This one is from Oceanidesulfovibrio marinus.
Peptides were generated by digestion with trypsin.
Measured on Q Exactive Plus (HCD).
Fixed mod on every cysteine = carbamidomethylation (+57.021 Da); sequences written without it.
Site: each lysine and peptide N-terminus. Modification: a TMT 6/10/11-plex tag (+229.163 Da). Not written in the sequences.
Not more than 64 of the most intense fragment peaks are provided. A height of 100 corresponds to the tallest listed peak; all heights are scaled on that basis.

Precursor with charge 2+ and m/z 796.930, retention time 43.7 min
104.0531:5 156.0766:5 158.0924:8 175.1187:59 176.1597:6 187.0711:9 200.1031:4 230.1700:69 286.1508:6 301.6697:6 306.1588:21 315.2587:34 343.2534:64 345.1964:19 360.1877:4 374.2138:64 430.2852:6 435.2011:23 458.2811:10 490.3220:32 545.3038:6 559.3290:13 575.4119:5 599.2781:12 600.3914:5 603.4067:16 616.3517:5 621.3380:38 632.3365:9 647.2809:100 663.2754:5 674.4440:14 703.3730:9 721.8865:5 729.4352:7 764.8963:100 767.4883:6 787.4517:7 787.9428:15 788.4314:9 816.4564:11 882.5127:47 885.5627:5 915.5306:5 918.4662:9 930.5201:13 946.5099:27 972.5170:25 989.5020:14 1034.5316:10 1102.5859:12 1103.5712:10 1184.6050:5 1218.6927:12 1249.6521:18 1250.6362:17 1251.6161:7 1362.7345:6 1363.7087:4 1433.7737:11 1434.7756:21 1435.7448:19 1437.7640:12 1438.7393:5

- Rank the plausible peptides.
  LSEGIQDMLTTR
Match probability: 0.99

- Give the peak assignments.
  whole tag = 230.1700; b1+ = 343.2534; y1+ = 175.1187; y5+ = 621.3380; a1+ = 315.2587; b7+ = 972.5170; b3+ = 559.3290; b8+ = 1103.5712; y9+ = 1034.5316; y1-NH3+ = 158.0924; b5+ = 729.4352; b2+ = 430.2852; b4+ = 616.3517; M immonium = 104.0531; y3-NH3+ = 360.1877

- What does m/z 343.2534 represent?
  At m/z 343.2534 the ion is b1+, which denotes the first residue (L), charge 1+.

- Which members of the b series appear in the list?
  b1, b2, b3, b4, b5, b7 and b8.

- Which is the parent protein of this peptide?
  VCBS repeat-containing protein (E8L03_15220, A0ABX6NKH0), residues 47 to 58 (other genes whose proteins hold it: 1).